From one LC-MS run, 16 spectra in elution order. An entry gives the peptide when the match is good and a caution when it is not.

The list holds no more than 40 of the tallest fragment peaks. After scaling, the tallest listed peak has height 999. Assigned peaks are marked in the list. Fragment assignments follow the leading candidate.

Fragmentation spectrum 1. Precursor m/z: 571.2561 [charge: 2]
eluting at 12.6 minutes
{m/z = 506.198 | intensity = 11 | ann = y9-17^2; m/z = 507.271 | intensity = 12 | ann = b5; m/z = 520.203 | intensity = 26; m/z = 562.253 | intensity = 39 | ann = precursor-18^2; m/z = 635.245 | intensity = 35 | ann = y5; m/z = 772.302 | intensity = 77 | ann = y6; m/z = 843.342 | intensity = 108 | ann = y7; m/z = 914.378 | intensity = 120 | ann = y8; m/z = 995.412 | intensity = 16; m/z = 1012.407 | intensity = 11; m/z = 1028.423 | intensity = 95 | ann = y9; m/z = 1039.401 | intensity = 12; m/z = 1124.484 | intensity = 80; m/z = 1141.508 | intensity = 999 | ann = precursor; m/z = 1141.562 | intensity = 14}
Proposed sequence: LNAAHY(ph)STGK - fairly confident, 95%
Modified residues: phosphorylation on Y6; Formula: C46H73N14O18P; Source protein: RING-type E3 ubiquitin-protein ligase PPIL2 (PPIL2, Q13356); Species: Homo sapiens

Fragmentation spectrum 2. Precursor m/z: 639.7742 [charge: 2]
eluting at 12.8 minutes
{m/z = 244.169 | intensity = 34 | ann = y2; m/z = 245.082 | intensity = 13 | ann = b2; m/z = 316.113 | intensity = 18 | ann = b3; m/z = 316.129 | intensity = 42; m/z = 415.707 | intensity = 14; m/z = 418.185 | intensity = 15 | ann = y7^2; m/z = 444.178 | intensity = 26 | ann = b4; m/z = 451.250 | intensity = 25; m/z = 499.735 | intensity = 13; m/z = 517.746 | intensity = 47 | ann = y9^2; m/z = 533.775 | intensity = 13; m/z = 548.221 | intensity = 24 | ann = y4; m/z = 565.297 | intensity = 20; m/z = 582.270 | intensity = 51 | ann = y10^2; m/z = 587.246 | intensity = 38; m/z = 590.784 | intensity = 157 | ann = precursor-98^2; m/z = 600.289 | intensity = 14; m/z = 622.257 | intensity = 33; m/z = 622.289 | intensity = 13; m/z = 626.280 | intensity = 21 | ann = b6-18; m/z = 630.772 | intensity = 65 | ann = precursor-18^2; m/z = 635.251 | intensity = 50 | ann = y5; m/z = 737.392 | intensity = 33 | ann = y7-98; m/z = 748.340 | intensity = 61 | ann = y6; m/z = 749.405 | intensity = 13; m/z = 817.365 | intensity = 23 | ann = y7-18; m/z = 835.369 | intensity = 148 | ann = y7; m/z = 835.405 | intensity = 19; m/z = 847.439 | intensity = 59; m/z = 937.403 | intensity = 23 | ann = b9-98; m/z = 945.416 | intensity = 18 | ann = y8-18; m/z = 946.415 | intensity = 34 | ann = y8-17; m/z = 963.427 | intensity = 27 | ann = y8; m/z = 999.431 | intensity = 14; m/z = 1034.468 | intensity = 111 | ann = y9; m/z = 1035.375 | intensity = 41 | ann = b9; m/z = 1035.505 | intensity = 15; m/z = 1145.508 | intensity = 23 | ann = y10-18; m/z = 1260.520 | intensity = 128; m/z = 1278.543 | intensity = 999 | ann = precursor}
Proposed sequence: DEAQSLSHS(ph)PK - fairly confident, 95%
Modified residues: phosphorylation on S9; Formula: C49H80N15O23P; Source protein: PDZ domain-containing protein 8 (PDZD8, Q8NEN9); Species: Homo sapiens

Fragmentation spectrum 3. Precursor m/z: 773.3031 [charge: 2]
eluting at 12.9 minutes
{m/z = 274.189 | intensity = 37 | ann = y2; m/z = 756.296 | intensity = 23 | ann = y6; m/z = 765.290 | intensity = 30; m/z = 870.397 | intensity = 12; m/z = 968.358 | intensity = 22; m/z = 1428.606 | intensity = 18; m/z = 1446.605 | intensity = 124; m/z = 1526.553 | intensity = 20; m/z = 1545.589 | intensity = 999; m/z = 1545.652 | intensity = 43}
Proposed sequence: AGFLY(ph)TGEGDT(ph)VR - tentative, 55%; or another sequence or form - tentative, 45%

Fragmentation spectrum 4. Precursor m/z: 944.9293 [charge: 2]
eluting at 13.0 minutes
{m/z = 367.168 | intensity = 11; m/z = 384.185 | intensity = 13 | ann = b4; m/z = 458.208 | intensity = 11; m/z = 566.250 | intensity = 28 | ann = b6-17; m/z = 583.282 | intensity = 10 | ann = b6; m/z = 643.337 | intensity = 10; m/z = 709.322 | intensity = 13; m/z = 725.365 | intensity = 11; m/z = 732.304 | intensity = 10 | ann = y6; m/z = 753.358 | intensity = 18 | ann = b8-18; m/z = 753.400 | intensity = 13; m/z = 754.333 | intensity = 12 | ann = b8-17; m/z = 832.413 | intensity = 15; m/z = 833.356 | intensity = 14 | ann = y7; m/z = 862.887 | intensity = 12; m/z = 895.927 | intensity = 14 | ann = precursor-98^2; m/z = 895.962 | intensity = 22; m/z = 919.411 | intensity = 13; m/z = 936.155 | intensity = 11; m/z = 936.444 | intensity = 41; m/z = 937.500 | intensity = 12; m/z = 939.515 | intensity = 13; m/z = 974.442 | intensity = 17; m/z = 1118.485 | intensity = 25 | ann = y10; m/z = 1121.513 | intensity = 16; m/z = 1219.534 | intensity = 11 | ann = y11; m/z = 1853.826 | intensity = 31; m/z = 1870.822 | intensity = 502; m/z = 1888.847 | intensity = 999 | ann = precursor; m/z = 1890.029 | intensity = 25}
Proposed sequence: QPASAQSTPSTTPHSS(ph)PK - leaning, 70%; or QPASAQSTPSTTPHS(ph)SPK - doubtful, 20%
Localization is not certain.
Source protein: Putative monooxygenase p33MONOX (KIAA1191, Q96A73); Species: Homo sapiens

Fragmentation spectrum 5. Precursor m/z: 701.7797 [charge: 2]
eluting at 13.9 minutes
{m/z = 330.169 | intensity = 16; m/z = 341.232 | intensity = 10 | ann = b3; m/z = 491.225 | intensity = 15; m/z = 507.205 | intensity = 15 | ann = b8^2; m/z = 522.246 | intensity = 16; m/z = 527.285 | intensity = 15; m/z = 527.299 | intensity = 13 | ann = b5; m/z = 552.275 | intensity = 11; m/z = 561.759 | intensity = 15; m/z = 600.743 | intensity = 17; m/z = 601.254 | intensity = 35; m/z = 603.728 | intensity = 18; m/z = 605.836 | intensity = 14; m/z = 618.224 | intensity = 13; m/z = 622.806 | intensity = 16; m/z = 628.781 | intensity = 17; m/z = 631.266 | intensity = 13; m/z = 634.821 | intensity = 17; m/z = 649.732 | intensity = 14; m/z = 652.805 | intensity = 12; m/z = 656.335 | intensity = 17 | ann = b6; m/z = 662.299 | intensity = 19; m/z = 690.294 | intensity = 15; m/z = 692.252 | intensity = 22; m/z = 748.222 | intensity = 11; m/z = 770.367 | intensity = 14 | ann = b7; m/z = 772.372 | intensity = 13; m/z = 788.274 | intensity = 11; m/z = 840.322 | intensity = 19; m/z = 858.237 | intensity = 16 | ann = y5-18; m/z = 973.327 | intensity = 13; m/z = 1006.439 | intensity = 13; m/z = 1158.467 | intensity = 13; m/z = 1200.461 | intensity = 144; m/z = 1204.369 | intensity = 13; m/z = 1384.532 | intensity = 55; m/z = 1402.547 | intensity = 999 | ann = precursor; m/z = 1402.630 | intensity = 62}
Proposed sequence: ALRADENY(ph)Y(ph)K - fairly confident, 90%
Modified residues: phosphorylation on Y8 and phosphorylation on Y9; Formula: C55H85N15O24P2; Source protein: Tyrosine-protein kinase SYK (SYK, P43405); Species: Homo sapiens

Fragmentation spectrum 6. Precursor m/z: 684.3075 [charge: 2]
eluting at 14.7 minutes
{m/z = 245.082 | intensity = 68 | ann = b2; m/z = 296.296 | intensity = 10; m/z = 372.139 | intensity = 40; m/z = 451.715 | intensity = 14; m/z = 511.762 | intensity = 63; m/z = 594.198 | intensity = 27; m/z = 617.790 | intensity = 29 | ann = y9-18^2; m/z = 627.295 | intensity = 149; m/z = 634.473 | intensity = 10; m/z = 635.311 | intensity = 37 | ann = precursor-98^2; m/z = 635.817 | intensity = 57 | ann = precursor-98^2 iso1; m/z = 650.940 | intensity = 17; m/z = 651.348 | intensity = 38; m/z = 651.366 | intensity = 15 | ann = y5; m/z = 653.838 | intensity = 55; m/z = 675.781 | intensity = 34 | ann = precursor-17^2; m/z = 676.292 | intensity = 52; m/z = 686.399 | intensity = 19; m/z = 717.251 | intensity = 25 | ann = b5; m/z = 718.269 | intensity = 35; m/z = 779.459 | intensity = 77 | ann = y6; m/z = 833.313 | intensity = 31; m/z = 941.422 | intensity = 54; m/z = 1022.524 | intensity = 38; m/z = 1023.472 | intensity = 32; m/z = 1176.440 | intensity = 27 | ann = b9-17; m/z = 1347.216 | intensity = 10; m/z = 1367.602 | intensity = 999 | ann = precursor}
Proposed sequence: DETY(ph)KPHLER - fairly confident, 85%; or another sequence or form - doubtful, 15%
Modified residues: phosphorylation on Y4; Formula: C56H87N16O22P; Source protein: E3 ubiquitin-protein ligase ZFP91 (ZFP91, Q96JP5); Species: Homo sapiens

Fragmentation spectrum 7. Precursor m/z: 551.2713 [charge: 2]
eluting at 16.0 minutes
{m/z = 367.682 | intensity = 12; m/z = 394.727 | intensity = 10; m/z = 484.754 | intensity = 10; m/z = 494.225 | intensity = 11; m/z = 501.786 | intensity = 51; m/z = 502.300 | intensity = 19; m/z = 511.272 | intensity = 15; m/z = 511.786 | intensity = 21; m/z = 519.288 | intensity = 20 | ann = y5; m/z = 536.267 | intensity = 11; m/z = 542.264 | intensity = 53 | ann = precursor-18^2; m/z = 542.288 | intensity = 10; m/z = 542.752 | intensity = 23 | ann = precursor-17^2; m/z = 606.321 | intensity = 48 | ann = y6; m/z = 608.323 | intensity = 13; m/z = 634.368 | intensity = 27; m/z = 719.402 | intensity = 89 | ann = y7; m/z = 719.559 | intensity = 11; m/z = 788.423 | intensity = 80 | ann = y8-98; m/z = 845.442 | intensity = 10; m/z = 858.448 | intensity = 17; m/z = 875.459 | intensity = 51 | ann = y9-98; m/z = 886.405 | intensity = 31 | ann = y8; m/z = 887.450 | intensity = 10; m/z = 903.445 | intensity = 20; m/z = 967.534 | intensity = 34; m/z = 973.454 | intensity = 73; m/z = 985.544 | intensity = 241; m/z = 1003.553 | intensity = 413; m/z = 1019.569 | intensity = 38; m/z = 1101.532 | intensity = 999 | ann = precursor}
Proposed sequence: KSS(ph)ISSISGR - fairly confident, 95%
Modified residues: phosphorylation on S3; Formula: C41H77N14O19P; Source protein: Pleckstrin homology-like domain family B member 2 (PHLDB2, Q86SQ0); Species: Homo sapiens

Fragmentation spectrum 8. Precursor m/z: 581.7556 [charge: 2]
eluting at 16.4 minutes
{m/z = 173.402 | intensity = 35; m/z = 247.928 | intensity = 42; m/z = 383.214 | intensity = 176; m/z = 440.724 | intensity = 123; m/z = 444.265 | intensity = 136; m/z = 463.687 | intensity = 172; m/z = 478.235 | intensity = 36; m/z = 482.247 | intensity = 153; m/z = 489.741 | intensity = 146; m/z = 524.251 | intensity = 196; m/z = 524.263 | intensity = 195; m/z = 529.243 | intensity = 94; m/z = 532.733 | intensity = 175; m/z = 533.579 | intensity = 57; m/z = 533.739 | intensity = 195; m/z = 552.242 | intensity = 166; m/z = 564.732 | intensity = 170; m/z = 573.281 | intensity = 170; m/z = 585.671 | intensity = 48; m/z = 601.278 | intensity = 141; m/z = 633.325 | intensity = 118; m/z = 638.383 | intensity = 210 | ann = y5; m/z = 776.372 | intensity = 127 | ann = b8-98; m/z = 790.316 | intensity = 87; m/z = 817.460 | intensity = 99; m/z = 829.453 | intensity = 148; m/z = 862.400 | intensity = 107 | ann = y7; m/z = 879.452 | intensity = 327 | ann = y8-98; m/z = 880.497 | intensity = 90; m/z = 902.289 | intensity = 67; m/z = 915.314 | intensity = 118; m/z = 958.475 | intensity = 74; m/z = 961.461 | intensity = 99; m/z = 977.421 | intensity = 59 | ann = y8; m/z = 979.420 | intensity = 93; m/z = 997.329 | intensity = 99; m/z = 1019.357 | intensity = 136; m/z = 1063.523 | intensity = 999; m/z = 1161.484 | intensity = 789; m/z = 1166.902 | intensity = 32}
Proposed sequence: NADS(ph)GVHLNR - fairly confident, 90%
Modified residues: phosphorylation on S4; Formula: C43H72N17O19P; Source protein: Zinc finger CCCH domain-containing protein 14 (ZC3H14, Q6PJT7); Species: Homo sapiens

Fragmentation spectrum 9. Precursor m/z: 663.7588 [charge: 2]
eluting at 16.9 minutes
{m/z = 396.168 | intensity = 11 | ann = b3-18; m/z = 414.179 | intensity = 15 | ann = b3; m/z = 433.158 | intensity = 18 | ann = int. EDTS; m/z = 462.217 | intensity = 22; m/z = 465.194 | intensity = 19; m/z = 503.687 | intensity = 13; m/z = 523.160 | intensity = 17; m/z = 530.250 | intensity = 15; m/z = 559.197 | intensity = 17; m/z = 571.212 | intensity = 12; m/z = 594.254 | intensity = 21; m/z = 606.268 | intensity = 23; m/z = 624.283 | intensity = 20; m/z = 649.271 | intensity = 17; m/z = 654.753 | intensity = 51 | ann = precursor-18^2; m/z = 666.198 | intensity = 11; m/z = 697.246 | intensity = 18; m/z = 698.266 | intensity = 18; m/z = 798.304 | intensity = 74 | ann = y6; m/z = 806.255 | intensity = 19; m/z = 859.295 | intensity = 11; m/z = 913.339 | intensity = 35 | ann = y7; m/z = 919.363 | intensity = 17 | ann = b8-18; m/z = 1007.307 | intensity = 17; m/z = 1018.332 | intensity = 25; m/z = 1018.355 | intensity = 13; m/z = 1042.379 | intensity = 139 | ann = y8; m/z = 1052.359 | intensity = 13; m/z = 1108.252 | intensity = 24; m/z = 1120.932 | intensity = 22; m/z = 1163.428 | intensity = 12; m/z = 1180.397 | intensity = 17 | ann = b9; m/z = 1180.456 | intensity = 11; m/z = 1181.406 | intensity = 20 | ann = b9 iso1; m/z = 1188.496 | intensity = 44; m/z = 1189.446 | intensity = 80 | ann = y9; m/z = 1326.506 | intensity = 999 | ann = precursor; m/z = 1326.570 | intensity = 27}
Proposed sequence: HFEDTSYGY(ph)K - tentative, 55%; or HFEDTSY(ph)GYK - tentative, 45%
Localization is not certain.
Source protein: Sestrin-1 (SESN1, Q9Y6P5); Species: Homo sapiens

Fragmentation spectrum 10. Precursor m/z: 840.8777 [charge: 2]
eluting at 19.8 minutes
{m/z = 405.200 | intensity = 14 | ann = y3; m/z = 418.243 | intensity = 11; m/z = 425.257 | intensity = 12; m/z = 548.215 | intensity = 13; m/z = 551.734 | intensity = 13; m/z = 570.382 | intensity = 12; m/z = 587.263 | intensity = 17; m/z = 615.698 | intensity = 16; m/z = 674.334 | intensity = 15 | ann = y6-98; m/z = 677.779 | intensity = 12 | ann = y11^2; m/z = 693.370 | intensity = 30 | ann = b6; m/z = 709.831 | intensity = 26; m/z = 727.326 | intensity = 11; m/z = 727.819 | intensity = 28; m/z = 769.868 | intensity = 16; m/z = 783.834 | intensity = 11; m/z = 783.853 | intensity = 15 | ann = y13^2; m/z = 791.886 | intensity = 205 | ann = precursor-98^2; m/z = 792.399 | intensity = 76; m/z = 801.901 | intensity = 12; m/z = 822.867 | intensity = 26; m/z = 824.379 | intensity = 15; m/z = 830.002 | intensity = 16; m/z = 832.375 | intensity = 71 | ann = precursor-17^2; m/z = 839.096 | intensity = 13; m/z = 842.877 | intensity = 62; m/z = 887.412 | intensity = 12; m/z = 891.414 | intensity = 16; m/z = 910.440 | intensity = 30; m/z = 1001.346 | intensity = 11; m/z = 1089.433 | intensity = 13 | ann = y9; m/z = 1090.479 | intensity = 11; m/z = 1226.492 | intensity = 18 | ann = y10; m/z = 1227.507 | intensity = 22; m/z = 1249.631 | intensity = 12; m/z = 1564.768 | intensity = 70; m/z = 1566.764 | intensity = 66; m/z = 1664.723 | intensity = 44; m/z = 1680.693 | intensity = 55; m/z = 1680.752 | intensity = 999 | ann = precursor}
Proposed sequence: NIVQHTTDS(ph)SLEEK - tentative, 50%; or NIVQHTTDSS(ph)LEEK - doubtful, 35%; or NIVQHTT(ph)DSSLEEK - doubtful, 10%
Localization is not certain.
Source protein: ESF1 homolog (ESF1, Q9H501); Species: Homo sapiens

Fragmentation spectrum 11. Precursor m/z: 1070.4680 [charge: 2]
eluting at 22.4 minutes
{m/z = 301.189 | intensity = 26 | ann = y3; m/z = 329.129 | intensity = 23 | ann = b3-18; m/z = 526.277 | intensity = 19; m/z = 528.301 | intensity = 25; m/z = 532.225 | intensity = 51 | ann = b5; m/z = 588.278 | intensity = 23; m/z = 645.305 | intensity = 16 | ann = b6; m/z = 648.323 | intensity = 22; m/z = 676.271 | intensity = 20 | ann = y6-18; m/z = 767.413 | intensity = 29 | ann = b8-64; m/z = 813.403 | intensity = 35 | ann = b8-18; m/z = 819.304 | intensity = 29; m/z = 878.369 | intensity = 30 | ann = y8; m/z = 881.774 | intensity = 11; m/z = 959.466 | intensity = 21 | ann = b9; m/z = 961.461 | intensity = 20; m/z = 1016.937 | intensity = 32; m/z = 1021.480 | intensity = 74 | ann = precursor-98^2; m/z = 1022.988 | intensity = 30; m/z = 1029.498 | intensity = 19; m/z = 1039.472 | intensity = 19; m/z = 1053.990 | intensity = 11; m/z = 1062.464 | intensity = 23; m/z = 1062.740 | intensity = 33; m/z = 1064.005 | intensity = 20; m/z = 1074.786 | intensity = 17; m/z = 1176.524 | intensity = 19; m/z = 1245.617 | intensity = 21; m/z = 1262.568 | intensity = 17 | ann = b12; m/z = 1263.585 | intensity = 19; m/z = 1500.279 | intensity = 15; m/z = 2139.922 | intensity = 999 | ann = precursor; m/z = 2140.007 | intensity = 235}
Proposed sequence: M(ox)QAGQISVQSSEPSS(ph)PEPGK - leaning, 80%; or M(ox)QAGQISVQSSEPS(ph)SPEPGK - doubtful, 10%
Localization is not certain.
Source protein: Zinc finger E-box-binding homeobox 1 (ZEB1, P37275); Species: Homo sapiens

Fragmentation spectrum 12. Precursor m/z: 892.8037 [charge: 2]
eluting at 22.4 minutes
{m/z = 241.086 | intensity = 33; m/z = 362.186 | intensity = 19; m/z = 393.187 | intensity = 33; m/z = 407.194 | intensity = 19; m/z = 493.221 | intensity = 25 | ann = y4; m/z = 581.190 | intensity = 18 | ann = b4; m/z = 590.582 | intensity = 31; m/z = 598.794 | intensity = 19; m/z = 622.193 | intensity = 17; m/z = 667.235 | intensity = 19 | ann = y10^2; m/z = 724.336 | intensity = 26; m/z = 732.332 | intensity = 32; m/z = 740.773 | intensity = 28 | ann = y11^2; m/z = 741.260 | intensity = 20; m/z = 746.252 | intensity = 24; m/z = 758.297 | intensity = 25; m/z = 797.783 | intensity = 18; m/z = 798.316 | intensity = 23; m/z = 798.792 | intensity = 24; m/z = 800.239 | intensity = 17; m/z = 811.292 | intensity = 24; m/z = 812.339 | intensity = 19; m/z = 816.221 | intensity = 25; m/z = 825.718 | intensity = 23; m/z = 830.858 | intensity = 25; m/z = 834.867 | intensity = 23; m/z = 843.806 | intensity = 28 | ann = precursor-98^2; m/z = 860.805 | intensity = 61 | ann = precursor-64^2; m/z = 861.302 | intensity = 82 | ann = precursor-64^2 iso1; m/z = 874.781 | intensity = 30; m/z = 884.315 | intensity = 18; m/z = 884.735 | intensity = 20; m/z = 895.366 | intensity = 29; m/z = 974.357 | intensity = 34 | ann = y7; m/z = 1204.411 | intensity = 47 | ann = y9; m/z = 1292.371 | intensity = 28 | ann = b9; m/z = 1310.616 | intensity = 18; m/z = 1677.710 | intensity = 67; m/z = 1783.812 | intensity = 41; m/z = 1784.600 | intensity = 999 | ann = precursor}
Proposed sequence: (ac)-M(ox)DFEDDY(ph)THSAC(cam)R - tentative, 50%; or (ac)-M(ox)DFEDDYT(ph)HSAC(cam)R - doubtful, 35%; or another sequence or form - doubtful, 15%
Localization is not certain.
Source protein: DBIRD complex subunit ZNF326 (ZNF326, Q5BKZ1); Species: Homo sapiens

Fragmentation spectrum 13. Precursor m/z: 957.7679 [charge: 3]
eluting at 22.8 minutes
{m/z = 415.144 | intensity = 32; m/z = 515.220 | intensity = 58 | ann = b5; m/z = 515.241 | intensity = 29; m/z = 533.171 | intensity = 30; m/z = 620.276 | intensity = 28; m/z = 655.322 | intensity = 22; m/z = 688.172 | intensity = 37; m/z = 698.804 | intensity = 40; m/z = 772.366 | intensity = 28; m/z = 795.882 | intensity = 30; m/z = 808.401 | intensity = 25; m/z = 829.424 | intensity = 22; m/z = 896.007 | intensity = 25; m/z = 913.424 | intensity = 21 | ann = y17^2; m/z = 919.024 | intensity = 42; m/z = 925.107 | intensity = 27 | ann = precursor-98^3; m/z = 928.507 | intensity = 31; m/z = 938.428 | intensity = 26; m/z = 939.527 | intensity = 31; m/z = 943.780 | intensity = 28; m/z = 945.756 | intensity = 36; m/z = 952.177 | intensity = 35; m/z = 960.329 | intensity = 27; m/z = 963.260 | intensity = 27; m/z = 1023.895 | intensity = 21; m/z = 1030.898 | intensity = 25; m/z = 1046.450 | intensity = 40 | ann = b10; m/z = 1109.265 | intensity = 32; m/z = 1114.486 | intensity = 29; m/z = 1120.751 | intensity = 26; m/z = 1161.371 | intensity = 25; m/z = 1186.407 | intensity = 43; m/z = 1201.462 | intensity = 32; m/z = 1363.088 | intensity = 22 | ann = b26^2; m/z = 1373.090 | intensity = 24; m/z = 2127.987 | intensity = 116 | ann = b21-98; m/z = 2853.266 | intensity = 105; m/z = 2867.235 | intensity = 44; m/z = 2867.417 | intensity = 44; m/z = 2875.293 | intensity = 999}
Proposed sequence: RGEGDAPFSEPGTTSTQRPSS(ph)PETATK - doubtful, 35%; or RGEGDAPFSEPGTTSTQRPS(ph)SPETATK - doubtful, 5%; or another sequence or form - tentative, 60%
Localization is not certain.

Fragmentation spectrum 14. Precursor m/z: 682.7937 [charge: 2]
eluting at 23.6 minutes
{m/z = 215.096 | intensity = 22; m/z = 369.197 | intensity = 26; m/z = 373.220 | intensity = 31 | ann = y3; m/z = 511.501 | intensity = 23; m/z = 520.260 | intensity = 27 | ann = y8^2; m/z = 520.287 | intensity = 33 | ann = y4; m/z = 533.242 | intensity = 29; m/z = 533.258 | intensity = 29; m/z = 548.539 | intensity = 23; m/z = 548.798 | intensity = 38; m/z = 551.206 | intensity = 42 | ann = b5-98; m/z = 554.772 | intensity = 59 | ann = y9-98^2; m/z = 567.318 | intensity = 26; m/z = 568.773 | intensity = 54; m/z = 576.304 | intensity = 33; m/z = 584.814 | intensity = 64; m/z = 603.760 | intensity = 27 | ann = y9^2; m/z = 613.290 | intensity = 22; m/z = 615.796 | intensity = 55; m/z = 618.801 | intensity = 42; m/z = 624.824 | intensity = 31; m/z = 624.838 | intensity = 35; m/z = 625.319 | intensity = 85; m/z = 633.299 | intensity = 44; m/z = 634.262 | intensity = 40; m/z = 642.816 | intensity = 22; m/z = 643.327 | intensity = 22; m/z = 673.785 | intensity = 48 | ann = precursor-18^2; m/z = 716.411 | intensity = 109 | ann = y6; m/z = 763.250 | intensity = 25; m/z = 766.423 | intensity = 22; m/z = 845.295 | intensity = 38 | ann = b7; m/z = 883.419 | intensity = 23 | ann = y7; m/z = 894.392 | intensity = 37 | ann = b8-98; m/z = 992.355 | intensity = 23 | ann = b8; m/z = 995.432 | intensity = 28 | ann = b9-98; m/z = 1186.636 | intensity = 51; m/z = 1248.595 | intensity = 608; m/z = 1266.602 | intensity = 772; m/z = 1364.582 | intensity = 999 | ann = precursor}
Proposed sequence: ASS(ph)RS(ph)PVFTPR - fairly confident, 90%
Modified residues: phosphorylation on S3 and phosphorylation on S5; Formula: C52H87N17O22P2; Source protein: Isoform 3 of Guanine nucleotide exchange factor VAV2 (VAV2, P52735-3); Species: Homo sapiens

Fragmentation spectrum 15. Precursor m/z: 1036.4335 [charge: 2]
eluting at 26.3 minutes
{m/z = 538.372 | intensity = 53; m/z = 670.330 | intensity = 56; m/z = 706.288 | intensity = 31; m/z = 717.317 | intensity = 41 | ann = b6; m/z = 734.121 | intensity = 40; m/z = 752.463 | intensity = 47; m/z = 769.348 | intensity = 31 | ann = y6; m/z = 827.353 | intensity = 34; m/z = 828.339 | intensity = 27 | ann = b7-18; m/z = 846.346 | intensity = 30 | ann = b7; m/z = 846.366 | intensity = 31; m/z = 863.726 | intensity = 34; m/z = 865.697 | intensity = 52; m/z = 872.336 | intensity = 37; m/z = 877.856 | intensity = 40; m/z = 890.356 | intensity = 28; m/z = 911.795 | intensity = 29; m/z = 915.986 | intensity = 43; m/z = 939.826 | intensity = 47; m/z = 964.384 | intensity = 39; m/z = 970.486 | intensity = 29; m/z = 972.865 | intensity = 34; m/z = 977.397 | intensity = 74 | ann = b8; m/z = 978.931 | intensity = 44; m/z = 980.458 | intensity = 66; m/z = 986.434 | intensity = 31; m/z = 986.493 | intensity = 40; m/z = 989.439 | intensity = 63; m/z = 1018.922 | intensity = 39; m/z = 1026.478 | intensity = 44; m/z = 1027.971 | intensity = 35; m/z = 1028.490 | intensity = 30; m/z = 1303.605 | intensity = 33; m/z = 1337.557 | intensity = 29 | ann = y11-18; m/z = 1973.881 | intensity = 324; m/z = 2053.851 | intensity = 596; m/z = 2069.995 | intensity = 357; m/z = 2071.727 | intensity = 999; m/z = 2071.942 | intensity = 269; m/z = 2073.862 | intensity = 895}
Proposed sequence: ENDKTEEMPNDS(ph)VLENK - fairly confident, 90%
Modified residues: phosphorylation on S12; Formula: C80H131N22O38PS; Source protein: Nuclear autoantigenic sperm protein (NASP, P49321); Species: Homo sapiens

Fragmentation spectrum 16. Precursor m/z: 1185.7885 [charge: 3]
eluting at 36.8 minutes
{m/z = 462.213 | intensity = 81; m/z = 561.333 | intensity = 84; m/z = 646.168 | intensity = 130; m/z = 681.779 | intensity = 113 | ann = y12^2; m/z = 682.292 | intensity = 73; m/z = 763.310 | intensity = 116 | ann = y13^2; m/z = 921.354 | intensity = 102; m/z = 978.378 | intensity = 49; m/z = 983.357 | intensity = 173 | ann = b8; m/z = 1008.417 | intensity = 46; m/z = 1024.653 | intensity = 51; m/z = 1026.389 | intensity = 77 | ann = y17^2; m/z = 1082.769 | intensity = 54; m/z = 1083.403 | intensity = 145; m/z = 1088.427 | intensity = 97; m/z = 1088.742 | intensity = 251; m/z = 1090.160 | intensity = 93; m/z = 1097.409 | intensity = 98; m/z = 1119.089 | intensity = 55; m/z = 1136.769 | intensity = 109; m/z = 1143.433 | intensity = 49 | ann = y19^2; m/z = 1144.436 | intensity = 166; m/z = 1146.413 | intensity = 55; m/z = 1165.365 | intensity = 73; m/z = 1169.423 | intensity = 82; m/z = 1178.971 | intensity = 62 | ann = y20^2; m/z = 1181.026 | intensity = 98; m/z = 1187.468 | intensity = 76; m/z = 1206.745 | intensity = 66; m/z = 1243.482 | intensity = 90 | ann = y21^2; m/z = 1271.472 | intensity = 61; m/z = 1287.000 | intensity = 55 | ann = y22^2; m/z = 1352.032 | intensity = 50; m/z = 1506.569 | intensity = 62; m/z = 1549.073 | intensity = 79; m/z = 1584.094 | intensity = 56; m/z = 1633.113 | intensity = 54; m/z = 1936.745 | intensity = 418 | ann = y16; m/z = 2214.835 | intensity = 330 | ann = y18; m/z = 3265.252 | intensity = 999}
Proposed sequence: (ac)-SYPADDYESEAAYDPY(ph)AYPSDYDMHTGDPK - tentative, 55%; or (ac)-SYPADDYESEAAYDPYAY(ph)PSDYDMHTGDPK - doubtful, 30%; or another sequence or form - doubtful, 15%
Localization is not certain.
Source protein: Eukaryotic translation initiation factor 3 subunit L (EIF3L, Q9Y262); Species: Homo sapiens

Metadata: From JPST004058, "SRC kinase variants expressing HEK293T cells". Taxonomy: Homo sapiens. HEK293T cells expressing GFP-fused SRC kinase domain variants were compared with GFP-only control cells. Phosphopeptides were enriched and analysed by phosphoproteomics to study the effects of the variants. Recorded for this sample: strain: HEK293T; material: cell lysate; extract: TiO2 phosphopeptide enrichment. Protease used: trypsin.